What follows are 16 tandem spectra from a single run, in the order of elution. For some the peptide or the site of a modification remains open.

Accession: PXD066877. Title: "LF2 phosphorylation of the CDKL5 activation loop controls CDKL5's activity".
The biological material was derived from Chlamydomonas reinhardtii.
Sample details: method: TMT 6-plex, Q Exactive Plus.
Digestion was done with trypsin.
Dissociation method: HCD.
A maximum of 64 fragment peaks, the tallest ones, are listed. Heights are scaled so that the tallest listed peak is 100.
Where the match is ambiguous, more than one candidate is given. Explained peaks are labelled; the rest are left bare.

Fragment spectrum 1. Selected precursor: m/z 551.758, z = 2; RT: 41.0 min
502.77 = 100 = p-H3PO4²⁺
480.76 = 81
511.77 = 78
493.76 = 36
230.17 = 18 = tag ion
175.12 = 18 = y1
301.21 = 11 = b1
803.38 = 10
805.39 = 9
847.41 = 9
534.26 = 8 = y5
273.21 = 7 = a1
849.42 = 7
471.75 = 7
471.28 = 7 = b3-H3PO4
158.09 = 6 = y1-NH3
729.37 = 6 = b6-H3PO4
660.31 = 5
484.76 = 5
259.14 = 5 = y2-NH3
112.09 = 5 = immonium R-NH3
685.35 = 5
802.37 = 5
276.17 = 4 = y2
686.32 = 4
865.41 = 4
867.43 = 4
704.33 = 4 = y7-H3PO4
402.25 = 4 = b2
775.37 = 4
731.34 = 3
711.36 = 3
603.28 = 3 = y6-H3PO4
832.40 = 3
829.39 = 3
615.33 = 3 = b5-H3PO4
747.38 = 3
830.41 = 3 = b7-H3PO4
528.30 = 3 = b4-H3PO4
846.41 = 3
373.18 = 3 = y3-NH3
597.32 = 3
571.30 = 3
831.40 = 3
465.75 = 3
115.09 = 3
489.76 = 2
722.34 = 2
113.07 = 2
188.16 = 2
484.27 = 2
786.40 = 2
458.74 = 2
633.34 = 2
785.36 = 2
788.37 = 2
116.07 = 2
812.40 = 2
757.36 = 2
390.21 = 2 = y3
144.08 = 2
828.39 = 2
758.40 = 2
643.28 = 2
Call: [TMT6plex]-ATS[Phospho]GSNTR, confident

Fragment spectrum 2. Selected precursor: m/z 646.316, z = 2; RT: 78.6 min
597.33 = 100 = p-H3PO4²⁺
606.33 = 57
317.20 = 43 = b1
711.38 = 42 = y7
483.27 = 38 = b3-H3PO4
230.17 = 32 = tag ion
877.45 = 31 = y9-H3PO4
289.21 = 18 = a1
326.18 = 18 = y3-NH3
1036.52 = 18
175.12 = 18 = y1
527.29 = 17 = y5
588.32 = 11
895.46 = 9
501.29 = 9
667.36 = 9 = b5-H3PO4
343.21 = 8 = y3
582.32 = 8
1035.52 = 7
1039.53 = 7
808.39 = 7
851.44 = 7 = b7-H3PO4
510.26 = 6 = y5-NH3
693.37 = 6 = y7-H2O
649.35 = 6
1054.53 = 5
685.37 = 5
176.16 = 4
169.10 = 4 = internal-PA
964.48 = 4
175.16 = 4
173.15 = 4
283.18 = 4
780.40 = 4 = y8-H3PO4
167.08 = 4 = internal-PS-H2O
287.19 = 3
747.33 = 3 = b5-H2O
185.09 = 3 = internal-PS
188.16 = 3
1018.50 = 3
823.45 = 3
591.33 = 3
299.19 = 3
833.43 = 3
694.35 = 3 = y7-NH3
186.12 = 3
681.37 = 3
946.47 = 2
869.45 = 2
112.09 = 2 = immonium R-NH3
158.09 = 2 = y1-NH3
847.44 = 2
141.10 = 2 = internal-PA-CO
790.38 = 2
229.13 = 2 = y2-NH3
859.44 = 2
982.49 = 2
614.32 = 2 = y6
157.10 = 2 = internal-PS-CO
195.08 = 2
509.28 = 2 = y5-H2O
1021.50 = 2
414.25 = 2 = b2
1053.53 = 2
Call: [TMT6plex]-SPS[Phospho]PSPSPAR, confident

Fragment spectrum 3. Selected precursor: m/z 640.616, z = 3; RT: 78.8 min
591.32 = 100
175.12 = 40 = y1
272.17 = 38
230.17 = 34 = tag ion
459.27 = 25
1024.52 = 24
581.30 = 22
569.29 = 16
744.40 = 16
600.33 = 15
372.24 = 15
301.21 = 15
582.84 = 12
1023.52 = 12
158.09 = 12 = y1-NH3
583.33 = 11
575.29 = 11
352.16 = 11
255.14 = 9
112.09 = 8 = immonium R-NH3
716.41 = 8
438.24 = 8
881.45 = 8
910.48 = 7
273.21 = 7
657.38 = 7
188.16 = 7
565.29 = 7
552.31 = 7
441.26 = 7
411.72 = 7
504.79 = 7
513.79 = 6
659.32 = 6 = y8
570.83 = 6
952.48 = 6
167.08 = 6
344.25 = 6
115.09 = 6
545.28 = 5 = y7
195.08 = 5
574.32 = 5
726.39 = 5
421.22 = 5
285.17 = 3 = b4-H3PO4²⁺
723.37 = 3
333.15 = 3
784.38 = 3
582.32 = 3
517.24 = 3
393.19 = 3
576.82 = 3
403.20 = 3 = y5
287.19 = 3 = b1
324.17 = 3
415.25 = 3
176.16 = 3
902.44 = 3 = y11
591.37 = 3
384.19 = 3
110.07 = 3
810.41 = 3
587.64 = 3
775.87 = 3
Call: [TMT6plex]-GGS[Phospho]RPSS[Phospho]SGVNAAGGGGR, tentative / [TMT6plex]-GGS[Phospho]RPS[Phospho]SSGVNAAGGGGR, doubtful / [TMT6plex]-GGS[Phospho]RPSSS[Phospho]GVNAAGGGGR, doubtful
The doubt is over which residue is modified.

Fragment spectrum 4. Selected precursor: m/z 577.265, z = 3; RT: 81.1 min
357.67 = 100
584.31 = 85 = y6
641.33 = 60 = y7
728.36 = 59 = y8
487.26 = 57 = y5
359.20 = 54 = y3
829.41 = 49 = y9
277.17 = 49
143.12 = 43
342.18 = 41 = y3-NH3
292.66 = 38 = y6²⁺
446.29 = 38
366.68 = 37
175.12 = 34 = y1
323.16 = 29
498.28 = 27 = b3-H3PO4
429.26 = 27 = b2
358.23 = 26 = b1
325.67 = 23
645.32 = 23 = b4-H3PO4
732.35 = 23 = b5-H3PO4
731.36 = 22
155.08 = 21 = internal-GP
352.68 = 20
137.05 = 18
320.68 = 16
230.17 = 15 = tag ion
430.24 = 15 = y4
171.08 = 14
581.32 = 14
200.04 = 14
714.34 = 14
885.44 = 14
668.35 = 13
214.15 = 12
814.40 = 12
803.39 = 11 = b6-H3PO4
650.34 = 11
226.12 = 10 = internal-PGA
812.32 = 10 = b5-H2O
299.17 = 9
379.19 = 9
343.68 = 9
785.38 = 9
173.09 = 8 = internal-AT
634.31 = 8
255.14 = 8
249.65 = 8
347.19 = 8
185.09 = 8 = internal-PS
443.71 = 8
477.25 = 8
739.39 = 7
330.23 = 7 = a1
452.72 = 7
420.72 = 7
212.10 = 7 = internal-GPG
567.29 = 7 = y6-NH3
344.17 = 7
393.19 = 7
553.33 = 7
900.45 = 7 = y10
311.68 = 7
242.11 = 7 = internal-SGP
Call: [TMT6plex]-QAS[Phospho]M[Oxidation]SATSGPGAPSR, confident

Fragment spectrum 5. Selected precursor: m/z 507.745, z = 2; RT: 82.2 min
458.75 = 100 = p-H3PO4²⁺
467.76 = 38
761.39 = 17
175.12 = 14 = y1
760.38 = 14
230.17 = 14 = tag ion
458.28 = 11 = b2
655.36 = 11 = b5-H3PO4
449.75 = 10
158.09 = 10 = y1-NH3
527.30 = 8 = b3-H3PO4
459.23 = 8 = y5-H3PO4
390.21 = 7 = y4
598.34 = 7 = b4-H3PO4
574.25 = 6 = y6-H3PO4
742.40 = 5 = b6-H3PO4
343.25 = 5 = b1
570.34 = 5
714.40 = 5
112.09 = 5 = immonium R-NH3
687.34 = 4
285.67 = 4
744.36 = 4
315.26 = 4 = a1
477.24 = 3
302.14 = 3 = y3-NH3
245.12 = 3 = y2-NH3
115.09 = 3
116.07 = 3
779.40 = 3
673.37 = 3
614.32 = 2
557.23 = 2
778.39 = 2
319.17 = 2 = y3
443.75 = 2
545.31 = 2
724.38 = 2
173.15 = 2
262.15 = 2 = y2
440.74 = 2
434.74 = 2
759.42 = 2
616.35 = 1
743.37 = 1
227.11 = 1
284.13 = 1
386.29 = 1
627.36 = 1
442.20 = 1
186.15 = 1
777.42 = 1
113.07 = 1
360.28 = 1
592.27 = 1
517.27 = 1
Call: [TMT6plex]-LDS[Phospho]AGSR, confident

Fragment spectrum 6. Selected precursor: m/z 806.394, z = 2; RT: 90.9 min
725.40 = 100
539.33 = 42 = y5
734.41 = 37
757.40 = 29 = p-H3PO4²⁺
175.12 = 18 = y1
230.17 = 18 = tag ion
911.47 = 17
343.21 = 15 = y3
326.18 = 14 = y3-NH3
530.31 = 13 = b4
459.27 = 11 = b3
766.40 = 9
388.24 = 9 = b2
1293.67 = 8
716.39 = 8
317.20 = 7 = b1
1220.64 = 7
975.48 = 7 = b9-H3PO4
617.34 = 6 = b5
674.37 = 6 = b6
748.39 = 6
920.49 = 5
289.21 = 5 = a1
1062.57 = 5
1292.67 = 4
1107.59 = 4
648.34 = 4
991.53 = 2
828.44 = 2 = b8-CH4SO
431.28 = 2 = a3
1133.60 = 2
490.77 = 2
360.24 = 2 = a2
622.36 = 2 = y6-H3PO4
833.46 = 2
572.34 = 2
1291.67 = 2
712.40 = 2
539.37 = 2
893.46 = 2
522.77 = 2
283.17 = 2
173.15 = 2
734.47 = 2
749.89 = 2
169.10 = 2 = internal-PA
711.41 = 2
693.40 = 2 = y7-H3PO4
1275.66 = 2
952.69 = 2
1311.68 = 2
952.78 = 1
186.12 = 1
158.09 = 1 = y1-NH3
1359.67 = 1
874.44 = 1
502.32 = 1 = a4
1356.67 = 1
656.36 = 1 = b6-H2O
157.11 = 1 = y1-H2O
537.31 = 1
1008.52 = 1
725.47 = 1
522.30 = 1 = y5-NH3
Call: [TMT6plex]-SAAASGM[Oxidation]AT[Phospho]PVPAR, confident

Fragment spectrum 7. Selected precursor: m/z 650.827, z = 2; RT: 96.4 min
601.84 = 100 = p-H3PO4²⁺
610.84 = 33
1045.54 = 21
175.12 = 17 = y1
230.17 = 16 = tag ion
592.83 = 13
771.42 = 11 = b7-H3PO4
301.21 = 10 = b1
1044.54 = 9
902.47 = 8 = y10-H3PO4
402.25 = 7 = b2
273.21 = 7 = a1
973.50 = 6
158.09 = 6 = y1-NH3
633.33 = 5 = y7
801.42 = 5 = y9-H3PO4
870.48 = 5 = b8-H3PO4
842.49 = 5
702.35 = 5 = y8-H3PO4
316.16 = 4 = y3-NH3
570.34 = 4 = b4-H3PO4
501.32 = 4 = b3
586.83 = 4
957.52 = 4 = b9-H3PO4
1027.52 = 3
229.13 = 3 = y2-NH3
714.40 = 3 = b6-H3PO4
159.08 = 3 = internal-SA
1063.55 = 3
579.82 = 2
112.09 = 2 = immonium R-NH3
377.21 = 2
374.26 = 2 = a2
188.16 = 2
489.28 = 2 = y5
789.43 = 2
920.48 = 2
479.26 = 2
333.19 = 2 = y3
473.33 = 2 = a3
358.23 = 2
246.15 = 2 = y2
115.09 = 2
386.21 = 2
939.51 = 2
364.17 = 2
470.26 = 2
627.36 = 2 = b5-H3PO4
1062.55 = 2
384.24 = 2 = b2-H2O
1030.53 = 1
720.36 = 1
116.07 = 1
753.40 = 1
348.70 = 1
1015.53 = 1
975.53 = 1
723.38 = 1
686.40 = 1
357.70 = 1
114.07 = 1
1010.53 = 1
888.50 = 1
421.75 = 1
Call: [TMT6plex]-ATVS[Phospho]GSGVSAR, confident

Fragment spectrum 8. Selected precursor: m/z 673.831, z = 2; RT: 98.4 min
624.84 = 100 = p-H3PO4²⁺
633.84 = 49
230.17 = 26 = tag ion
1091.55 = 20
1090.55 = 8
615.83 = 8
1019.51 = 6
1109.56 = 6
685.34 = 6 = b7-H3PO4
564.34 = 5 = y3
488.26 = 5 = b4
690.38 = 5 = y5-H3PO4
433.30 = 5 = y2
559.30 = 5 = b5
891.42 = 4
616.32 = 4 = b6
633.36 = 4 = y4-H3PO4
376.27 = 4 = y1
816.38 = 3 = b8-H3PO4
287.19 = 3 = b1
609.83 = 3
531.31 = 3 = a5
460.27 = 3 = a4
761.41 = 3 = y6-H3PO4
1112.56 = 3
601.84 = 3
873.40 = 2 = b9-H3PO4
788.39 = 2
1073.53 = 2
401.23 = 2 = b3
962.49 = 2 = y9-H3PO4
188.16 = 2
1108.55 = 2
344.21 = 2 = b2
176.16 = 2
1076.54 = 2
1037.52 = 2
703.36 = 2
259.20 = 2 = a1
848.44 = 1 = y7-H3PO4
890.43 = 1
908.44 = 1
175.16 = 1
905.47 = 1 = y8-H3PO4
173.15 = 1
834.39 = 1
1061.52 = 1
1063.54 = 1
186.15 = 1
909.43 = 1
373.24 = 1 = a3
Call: [TMT6plex]-GGGSAGS[Phospho]MGK[TMT6plex], confident

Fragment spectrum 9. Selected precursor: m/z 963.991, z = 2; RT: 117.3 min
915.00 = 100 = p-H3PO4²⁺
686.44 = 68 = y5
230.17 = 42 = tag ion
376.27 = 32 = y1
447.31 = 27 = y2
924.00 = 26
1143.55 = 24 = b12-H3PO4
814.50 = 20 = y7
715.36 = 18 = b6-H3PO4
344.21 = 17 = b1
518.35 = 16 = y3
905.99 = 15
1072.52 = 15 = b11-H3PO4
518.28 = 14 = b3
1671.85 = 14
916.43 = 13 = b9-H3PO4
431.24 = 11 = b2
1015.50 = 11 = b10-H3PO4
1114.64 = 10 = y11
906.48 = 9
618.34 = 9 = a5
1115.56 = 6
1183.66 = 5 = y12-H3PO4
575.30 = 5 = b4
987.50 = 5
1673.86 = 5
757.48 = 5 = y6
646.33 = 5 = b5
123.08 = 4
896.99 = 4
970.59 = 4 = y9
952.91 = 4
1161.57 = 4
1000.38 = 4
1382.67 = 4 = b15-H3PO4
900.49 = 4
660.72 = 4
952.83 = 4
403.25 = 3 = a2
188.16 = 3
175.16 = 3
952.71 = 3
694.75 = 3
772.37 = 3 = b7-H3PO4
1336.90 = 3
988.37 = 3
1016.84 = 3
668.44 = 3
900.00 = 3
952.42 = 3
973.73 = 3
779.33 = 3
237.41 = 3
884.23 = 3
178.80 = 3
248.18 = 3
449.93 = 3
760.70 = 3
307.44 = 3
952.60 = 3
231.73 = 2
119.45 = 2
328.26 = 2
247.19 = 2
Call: [TMT6plex]-NSSGAS[Phospho]GSGVGAPAAAK[TMT6plex], confident

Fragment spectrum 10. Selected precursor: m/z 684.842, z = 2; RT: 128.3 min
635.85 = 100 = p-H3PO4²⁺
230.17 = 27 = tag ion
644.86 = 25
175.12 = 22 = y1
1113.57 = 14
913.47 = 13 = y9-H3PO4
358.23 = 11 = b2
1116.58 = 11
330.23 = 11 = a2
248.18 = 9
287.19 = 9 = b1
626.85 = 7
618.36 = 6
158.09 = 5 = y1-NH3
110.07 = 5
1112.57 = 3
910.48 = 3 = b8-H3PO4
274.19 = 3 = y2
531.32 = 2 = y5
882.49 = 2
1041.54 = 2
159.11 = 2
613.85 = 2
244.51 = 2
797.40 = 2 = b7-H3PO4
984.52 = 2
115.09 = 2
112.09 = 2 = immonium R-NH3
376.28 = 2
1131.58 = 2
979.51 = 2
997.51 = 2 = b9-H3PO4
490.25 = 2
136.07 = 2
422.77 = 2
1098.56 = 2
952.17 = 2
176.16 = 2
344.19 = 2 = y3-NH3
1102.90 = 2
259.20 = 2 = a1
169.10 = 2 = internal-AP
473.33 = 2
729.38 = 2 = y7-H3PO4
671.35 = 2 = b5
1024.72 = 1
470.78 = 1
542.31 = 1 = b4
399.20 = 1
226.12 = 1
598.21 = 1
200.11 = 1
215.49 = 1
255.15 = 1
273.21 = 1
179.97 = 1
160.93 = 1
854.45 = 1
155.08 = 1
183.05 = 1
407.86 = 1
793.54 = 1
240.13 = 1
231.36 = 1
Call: [TMT6plex]-GAPSES[Phospho]GLSVR, fairly confident / [TMT6plex]-GAPS[Phospho]ESGLSVR, doubtful
The doubt is over which residue is modified.

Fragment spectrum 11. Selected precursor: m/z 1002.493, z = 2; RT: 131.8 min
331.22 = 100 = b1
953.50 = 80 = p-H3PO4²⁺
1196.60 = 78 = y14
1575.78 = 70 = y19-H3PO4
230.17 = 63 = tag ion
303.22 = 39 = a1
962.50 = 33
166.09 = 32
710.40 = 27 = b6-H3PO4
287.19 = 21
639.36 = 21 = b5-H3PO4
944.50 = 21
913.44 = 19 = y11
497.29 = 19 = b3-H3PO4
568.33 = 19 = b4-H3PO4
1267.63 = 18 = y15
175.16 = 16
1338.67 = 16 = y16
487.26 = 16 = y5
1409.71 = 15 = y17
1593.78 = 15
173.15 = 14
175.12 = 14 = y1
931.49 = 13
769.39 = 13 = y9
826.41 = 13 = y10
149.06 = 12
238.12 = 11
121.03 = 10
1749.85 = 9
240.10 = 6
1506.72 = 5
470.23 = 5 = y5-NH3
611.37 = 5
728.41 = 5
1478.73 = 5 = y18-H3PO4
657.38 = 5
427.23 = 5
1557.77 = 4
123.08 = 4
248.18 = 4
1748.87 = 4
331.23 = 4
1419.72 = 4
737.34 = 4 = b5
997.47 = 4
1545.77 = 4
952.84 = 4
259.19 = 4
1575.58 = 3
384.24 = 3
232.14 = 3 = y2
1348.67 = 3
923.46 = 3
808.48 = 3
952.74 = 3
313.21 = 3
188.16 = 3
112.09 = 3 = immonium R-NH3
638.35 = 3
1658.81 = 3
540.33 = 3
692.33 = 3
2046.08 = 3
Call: [TMT6plex]-TPS[Phospho]AAAPSVSGPGGAPSAGR, confident

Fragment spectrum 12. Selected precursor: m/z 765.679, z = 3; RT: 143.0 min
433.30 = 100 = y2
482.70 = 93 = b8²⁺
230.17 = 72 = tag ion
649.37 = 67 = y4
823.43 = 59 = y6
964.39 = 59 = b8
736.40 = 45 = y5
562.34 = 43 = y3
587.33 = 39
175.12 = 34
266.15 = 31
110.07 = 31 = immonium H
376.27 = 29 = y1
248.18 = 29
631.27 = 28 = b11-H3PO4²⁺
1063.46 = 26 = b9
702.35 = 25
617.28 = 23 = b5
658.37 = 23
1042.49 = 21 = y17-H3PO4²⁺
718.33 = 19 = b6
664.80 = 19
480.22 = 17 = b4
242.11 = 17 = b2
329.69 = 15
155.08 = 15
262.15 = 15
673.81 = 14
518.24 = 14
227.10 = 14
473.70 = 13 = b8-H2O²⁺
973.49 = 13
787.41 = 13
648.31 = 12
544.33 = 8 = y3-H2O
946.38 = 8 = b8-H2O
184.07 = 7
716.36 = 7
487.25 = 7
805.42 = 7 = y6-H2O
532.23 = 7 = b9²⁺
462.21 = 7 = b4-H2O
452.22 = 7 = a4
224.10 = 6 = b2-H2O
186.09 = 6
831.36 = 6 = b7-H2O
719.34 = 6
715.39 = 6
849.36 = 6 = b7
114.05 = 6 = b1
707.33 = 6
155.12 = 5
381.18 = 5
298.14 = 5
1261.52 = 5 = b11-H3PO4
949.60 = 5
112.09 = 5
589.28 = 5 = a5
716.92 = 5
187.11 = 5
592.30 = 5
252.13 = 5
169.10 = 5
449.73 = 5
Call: [Acetyl]-AQTHHTMDVES[Phospho]LSSSEGK[TMT6plex], confident

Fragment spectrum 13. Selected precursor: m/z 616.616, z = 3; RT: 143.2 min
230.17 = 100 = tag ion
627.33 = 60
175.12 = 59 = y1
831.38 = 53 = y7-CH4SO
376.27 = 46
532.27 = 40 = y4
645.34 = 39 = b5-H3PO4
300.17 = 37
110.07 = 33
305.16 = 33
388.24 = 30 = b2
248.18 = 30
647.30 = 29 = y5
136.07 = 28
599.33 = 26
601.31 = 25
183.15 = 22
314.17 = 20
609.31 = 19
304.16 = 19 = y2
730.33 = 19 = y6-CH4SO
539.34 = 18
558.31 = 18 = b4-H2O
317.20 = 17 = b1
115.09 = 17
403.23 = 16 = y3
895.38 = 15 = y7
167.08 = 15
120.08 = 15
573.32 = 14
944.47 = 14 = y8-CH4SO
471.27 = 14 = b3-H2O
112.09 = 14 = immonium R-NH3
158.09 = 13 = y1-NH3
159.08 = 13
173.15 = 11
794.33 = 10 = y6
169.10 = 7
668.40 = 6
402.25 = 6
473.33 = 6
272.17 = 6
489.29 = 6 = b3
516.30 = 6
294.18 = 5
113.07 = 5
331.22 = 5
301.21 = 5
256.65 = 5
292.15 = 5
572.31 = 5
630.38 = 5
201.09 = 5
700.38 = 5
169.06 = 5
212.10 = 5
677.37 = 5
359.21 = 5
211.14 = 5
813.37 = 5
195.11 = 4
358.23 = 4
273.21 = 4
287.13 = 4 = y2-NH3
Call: [TMT6plex]-SATSS[Phospho]PLTM[Oxidation]DEVER, leaning / [TMT6plex]-SATS[Phospho]SPLTM[Oxidation]DEVER, doubtful
The doubt is over which residue is modified.

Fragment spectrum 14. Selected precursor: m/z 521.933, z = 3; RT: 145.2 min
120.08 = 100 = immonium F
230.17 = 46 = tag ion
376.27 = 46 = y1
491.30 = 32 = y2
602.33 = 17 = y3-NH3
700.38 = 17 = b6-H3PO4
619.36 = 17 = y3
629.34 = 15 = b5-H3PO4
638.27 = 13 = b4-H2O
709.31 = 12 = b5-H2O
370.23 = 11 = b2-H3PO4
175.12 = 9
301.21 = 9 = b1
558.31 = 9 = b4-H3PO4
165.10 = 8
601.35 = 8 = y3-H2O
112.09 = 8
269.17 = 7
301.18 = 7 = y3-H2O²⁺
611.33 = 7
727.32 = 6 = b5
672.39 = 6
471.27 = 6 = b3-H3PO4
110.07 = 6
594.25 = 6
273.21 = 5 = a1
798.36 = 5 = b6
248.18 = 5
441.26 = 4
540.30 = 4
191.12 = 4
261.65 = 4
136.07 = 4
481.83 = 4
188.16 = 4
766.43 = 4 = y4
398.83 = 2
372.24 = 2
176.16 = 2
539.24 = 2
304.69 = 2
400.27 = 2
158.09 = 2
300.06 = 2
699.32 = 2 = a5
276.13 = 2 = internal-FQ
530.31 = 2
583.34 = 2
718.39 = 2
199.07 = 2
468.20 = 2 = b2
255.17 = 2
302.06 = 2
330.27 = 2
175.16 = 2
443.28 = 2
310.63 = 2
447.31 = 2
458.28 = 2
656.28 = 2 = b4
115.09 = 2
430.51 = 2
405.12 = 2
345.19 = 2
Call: [TMT6plex]-AS[Phospho]TSAAFQDK[TMT6plex], confident

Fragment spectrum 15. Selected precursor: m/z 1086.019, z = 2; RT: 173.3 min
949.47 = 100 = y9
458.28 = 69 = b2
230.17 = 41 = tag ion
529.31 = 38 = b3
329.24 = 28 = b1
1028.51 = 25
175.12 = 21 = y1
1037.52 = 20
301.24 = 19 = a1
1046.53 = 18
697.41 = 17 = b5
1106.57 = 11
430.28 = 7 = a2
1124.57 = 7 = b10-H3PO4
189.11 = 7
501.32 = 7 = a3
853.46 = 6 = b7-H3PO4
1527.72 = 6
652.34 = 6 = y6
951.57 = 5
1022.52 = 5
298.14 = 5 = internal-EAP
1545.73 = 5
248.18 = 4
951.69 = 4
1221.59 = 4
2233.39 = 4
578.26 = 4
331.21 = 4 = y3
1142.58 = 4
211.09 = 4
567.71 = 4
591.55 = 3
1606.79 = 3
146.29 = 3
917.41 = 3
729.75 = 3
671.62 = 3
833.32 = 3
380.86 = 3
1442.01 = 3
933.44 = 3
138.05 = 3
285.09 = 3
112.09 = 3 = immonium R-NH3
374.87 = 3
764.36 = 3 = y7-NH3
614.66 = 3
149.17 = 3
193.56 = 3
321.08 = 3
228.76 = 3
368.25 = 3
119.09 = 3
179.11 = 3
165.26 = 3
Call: [TMT6plex]-VEAPASS[Phospho]VGDPAEYGTGVR, tentative / [TMT6plex]-VEAPAS[Phospho]SVGDPAEYGTGVR, tentative
The doubt is over which residue is modified.

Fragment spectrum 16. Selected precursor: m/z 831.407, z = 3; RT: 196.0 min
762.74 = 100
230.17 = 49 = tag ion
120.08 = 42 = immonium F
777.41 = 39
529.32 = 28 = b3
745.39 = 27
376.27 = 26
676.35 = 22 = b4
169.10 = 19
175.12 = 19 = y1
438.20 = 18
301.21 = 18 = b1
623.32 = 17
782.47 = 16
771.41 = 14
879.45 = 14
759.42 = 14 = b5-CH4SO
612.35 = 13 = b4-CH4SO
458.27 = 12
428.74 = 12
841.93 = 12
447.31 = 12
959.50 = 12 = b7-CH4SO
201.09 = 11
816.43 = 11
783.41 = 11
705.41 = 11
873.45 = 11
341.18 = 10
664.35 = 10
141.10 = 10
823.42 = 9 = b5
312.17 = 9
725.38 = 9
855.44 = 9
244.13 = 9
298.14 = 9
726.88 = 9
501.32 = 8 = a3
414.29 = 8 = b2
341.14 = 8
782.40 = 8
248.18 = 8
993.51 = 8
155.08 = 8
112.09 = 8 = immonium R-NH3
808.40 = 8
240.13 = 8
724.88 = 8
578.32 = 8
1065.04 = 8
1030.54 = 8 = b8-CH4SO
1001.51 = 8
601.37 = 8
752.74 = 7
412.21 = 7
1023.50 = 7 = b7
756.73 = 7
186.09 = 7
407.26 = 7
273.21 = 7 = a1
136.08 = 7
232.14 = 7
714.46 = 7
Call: [TMT6plex]-ALDM[Oxidation]FAEATGLEASQLRTS[Phospho]R, doubtful / [TMT6plex]-ALDM[Oxidation]FAEATGLEASQLRT[Phospho]SR, doubtful / [TMT6plex]-ALDM[Oxidation]FAEATGLEAS[Phospho]QLRTSR, doubtful / [TMT6plex]-ALDM[Oxidation]FAEAT[Phospho]GLEASQLRTSR, doubtful
The doubt is over which residue is modified.